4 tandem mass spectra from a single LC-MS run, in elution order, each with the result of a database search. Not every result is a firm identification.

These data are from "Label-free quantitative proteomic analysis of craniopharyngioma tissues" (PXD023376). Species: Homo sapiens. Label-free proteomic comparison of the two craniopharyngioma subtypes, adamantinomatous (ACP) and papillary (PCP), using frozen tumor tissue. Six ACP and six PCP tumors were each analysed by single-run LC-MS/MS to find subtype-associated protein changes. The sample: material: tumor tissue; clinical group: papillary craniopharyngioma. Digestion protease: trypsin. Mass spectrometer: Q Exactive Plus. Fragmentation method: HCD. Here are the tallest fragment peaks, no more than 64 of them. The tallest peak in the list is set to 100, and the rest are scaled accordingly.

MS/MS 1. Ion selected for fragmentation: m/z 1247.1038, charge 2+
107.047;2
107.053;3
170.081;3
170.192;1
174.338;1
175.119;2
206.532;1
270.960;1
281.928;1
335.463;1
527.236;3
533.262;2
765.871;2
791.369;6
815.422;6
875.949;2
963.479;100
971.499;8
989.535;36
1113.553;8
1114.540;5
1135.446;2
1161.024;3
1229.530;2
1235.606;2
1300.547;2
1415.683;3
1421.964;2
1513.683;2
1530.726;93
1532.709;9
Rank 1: no reliable match

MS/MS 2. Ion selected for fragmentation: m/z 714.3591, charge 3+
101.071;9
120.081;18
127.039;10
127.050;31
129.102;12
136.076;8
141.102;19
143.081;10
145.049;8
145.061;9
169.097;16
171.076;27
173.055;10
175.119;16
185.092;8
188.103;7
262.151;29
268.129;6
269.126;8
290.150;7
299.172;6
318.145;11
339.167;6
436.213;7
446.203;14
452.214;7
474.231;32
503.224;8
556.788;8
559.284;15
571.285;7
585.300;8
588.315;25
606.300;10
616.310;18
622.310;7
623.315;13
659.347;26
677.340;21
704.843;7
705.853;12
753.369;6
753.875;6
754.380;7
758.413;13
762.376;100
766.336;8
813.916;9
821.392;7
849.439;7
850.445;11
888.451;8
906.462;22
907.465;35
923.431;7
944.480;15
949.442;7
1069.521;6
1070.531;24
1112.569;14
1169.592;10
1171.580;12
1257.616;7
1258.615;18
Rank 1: GR(me2)GGGGGGFRGFSSGSAVVSGGSR
How sure: 0.25
Runners-up: GRGGGGGGFR(me2)GFSSGSAVVSGGSR, 0.10; other, 0.65
Interpreted peaks (first sequence):
101.071;9 [n/a]
120.081;18 [imm F]
127.039;10 [n/a]
127.050;31 [n/a]
129.102;12 [n/a]
136.076;8 [n/a]
141.102;19 [n/a]
143.081;10 [n/a]
145.049;8 [n/a]
145.061;9 [n/a]
169.097;16 [n/a]
171.076;27 [n/a]
173.055;10 [n/a]
175.119;16 [y(1)]
185.092;8 [n/a]
188.103;7 [n/a]
262.151;29 [y(2)]
268.129;6 [n/a]
269.126;8 [n/a]
290.150;7 [n/a]
299.172;6 [n/a]
318.145;11 [n/a]
339.167;6 [n/a]
436.213;7 [n/a]
446.203;14 [y(5)-NH3]
452.214;7 [n/a]
474.231;32 [n/a]
503.224;8 [n/a]
556.788;8 [n/a]
559.284;15 [n/a]
571.285;7 [n/a]
585.300;8 [n/a]
588.315;25 [n/a]
606.300;10 [n/a]
616.310;18 [n/a]
622.310;7 [n/a]
623.315;13 [n/a]
659.347;26 [n/a]
677.340;21 [n/a]
704.843;7 [n/a]
705.853;12 [y(15)++]
753.369;6 [n/a]
753.875;6 [n/a]
754.380;7 [n/a]
758.413;13 [n/a]
762.376;100 [n/a]
766.336;8 [n/a]
813.916;9 [n/a]
821.392;7 [n/a]
849.439;7 [n/a]
850.445;11 [n/a]
888.451;8 [n/a]
906.462;22 [n/a]
907.465;35 [n/a]
923.431;7 [n/a]
944.480;15 [b(11)]
949.442;7 [n/a]
1069.521;6 [n/a]
1070.531;24 [n/a]
1112.569;14 [n/a]
1169.592;10 [n/a]
1171.580;12 [n/a]
1257.616;7 [n/a]
1258.615;18 [n/a]

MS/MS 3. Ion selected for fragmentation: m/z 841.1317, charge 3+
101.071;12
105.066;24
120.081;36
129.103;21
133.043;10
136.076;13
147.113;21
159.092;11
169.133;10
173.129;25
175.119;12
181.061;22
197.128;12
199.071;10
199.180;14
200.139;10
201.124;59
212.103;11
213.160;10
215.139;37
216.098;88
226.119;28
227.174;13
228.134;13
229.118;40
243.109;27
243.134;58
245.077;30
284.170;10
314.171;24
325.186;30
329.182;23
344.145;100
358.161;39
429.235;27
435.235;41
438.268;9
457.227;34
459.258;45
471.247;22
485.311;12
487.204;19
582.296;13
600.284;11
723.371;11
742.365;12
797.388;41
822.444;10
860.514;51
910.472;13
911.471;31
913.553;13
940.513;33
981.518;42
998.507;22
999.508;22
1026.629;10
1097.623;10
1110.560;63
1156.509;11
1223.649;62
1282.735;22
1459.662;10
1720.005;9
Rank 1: SQLEALC(cam)PQVINAALALAAKPQSK
How sure: 0.90
Mods: carbamidomethylation on C7
Interpreted peaks:
101.071;12 [imm Q]
105.066;24 [n/a]
120.081;36 [n/a]
129.103;21 [y(1)-H2O]
133.043;10 [imm C(cam)]
136.076;13 [n/a]
147.113;21 [y(1)]
159.092;11 [n/a]
169.133;10 [n/a]
173.129;25 [n/a]
175.119;12 [n/a]
181.061;22 [n/a]
197.128;12 [n/a]
199.071;10 [b(2)-NH3]
199.180;14 [n/a]
200.139;10 [n/a]
201.124;59 [n/a]
212.103;11 [n/a]
213.160;10 [n/a]
215.139;37 [n/a]
216.098;88 [b(2)]
226.119;28 [n/a]
227.174;13 [n/a]
228.134;13 [n/a]
229.118;40 [n/a]
243.109;27 [n/a]
243.134;58 [n/a]
245.077;30 [n/a]
284.170;10 [n/a]
314.171;24 [n/a]
325.186;30 [n/a]
329.182;23 [b(3)]
344.145;100 [n/a]
358.161;39 [n/a]
429.235;27 [n/a]
435.235;41 [n/a]
438.268;9 [n/a]
457.227;34 [n/a]
459.258;45 [y(4)]
471.247;22 [n/a]
485.311;12 [n/a]
487.204;19 [n/a]
582.296;13 [n/a]
600.284;11 [n/a]
723.371;11 [n/a]
742.365;12 [n/a]
797.388;41 [n/a]
822.444;10 [n/a]
860.514;51 [y(17)++]
910.472;13 [n/a]
911.471;31 [n/a]
913.553;13 [y(9)]
940.513;33 [y(18)++]
981.518;42 [n/a]
998.507;22 [n/a]
999.508;22 [n/a]
1026.629;10 [y(10)]
1097.623;10 [n/a]
1110.560;63 [n/a]
1156.509;11 [n/a]
1223.649;62 [n/a]
1282.735;22 [y(13)]
1459.662;10 [n/a]
1720.005;9 [y(17)]

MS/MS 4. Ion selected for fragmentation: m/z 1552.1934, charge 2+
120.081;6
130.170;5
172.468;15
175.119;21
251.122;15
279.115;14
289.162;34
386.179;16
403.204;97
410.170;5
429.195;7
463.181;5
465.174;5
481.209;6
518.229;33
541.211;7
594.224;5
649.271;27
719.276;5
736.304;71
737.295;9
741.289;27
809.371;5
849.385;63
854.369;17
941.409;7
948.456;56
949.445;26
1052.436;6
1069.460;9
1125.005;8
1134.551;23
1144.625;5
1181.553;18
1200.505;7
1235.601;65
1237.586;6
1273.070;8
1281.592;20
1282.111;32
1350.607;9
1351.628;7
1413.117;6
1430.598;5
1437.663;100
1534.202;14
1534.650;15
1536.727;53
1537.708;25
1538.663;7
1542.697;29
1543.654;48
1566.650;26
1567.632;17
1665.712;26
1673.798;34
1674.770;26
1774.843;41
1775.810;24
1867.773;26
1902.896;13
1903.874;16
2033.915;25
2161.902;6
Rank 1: MFFDAELSQMQTHVSDTSVVLSMDNNR with an M+1 precursor
How sure: 0.90
Mods: none
Interpreted peaks:
120.081;6 [imm F]
130.170;5 [n/a]
172.468;15 [n/a]
175.119;21 [y(1)]
251.122;15 [a(2)]
279.115;14 [b(2)]
289.162;34 [y(2)]
386.179;16 [y(3)-NH3]
403.204;97 [y(3)]
410.170;5 [internal FFD]
429.195;7 [internal DAEL]
463.181;5 [internal FDAE]
465.174;5 [n/a]
481.209;6 [internal FFDA]
518.229;33 [y(4)]
541.211;7 [b(4)]
594.224;5 [n/a]
649.271;27 [y(5)]
719.276;5 [y(6)-NH3]
736.304;71 [y(6)]
737.295;9 [n/a]
741.289;27 [b(6)]
809.371;5 [n/a]
849.385;63 [y(7)]
854.369;17 [b(7)]
941.409;7 [b(8)]
948.456;56 [y(8)]
949.445;26 [n/a]
1052.436;6 [b(9)-NH3]
1069.460;9 [b(9)]
1125.005;8 [y(20)++]
1134.551;23 [y(10)]
1144.625;5 [n/a]
1181.553;18 [y(21)++]
1200.505;7 [b(10)]
1235.601;65 [y(11)]
1237.586;6 [n/a]
1273.070;8 [y(23)-NH3++]
1281.592;20 [y(23)++]
1282.111;32 [n/a]
1350.607;9 [y(12)]
1351.628;7 [n/a]
1413.117;6 [n/a]
1430.598;5 [n/a]
1437.663;100 [y(13)]
1534.202;14 [n/a]
1534.650;15 [n/a]
1536.727;53 [y(14)]
1537.708;25 [n/a]
1538.663;7 [a(13)]
1542.697;29 [prec-H2O++]
1543.654;48 [n/a]
1566.650;26 [b(13)]
1567.632;17 [n/a]
1665.712;26 [b(14)]
1673.798;34 [y(15)]
1674.770;26 [n/a]
1774.843;41 [y(16)]
1775.810;24 [n/a]
1867.773;26 [b(16)]
1902.896;13 [y(17)]
1903.874;16 [n/a]
2033.915;25 [y(18)]
2161.902;6 [n/a]